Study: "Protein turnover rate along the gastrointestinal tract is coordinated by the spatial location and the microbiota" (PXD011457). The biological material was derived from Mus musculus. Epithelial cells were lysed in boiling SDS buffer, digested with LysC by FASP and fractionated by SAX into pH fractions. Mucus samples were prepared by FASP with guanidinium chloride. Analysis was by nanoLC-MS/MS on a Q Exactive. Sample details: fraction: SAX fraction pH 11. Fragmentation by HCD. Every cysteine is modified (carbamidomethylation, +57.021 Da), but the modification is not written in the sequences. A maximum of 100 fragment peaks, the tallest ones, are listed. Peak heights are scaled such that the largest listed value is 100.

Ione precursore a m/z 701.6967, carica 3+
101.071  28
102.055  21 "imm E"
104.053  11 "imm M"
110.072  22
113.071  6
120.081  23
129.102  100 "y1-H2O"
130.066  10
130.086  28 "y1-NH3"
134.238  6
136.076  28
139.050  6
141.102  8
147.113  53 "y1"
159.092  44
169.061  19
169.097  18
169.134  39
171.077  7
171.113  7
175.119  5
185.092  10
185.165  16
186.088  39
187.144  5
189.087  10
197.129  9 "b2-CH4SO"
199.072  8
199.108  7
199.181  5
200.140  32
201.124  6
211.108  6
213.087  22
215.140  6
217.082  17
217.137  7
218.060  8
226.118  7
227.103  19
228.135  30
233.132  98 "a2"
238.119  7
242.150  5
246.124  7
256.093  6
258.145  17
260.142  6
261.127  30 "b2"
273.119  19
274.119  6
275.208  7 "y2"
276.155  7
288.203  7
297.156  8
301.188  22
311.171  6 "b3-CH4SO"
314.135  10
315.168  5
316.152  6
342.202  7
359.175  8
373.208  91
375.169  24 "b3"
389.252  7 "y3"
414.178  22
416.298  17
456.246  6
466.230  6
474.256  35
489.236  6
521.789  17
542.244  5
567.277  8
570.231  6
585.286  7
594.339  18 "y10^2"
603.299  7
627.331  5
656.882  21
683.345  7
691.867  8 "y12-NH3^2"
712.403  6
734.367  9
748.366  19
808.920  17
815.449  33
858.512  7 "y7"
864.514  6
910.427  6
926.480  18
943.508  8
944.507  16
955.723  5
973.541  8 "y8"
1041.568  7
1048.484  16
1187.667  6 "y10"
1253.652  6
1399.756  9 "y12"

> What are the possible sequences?
M(ox)INLSEPDTIDERAINKK
Conf.: 99%

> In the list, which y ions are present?
y1, y2, y3, y7, y8, y10 and y12.

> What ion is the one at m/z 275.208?
m/z 275.208 is due to y2, that is, the last 2 residues (KK), charge 1+.

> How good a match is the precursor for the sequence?
Theoretical m/z = 701.6965, thus error = +0.2 ppm.

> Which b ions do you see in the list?
b2 and b3.